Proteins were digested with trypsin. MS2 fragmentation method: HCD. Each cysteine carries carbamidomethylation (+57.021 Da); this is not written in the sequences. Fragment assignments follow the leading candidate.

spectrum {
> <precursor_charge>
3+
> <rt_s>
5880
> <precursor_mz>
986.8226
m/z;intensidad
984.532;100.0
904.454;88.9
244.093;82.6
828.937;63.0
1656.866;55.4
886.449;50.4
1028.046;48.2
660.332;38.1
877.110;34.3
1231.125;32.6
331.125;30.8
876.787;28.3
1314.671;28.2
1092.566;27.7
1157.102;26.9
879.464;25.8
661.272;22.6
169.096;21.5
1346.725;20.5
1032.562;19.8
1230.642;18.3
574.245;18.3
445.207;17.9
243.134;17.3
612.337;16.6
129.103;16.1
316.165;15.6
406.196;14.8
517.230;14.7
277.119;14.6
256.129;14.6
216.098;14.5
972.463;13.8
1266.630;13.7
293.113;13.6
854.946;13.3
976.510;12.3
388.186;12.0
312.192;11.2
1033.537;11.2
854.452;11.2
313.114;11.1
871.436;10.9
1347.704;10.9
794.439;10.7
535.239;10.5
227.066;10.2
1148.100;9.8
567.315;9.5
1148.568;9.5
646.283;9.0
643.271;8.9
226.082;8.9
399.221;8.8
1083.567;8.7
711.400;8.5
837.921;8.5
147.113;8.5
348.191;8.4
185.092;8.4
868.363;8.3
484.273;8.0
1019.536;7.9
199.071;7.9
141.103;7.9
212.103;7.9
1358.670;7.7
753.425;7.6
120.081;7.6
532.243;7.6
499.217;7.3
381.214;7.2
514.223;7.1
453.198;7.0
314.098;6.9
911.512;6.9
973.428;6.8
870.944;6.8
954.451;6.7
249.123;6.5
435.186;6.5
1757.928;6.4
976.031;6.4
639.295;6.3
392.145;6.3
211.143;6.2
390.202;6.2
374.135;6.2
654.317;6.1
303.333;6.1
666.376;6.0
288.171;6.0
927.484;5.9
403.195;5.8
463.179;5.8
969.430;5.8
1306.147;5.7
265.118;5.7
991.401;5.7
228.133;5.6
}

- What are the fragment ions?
  Imm-F at 120.081; y1-H2O at 129.103; int PA-CO at 141.103; y1 at 147.113; int PA at 169.096; int SP at 185.092; int PL at 211.143; int PN at 212.103; a2 at 216.098; b2-H2O at 226.082; b2-NH3 at 227.066; int NL at 228.133; b2 at 244.093; int FE-CO at 249.123; int SPA at 256.129; int FE at 277.119; int PLT at 312.192; b3-H2O at 313.114; b3-NH3 at 314.098; int PAF at 316.165; b3 at 331.125; y3 at 348.191; int SPLT at 399.221; int SPAF at 403.195; int PAFE at 445.207; b5 at 499.217; int PSQSN at 514.223; b6 at 646.283; y6 at 660.332; y15^2 at 828.937; y16-NH3^2 at 870.944; y24^3 at 876.787; y16^2 at 879.464; y8-H2O at 886.449; y8 at 904.454; y17-NH3^2 at 927.484; y18-NH3^2 at 976.031; y18^2 at 984.532; b9 at 991.401; y19-NH3^2 at 1019.536; y19^2 at 1028.046; y9 at 1032.562; y20-H2O^2 at 1083.567; y20^2 at 1092.566; y21-H2O^2 at 1148.100; y21-NH3^2 at 1148.568; y21^2 at 1157.102; y22^2 at 1230.642; b24^2 at 1306.147; y24^2 at 1314.671; y12 at 1346.725; y15 at 1656.866; y16 at 1757.928

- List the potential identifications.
  NESPAFEESPLTPNVSNLKPFPSQSNK (0.99)